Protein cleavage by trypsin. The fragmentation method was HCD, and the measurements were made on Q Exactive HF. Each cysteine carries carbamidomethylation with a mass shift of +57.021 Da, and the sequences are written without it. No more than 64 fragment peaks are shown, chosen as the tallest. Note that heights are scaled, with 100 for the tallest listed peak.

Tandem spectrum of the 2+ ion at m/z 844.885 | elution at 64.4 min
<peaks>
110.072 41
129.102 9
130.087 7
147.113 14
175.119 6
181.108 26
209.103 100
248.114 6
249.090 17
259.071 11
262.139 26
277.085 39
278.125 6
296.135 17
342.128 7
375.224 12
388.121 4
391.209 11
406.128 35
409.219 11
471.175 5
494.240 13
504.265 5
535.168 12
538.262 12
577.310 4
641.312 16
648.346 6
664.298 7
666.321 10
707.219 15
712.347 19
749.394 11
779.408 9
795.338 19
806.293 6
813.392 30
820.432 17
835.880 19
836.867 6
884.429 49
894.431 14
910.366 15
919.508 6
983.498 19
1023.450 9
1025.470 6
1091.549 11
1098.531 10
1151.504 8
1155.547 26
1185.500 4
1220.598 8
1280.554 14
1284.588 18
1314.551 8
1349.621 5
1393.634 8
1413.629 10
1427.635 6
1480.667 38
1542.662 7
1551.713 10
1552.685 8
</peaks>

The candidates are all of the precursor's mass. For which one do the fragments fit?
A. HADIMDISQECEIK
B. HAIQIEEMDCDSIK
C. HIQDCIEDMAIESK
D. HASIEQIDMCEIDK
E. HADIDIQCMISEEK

Answer: D (HASIEQIDMCEIDK).

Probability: 0.99
Matched peaks: 110.072 is imm. H | 129.102 is y1-H2O | 130.087 is y1-NH3 | 147.113 is y1 | 181.108 is a2 | 209.103 is b2 | 262.139 is y2 | 278.125 is b3-H2O | 296.135 is b3 | 375.224 is y3 | 391.209 is b4-H2O | 409.219 is b4 | 504.265 is y4 | 538.262 is b5 | 664.298 is y5 | 666.321 is b6 | 779.408 is b7 | 795.338 is y6 | 835.880 is parent-H2O++ | 894.431 is b8 | 910.366 is y7 | 1023.450 is y8 | 1025.470 is b9 | 1151.504 is y9 | 1185.500 is b10 | 1280.554 is y10 | 1314.551 is b11 | 1393.634 is y11 | 1427.635 is b12 | 1480.667 is y12 | 1542.662 is b13 | 1551.713 is y13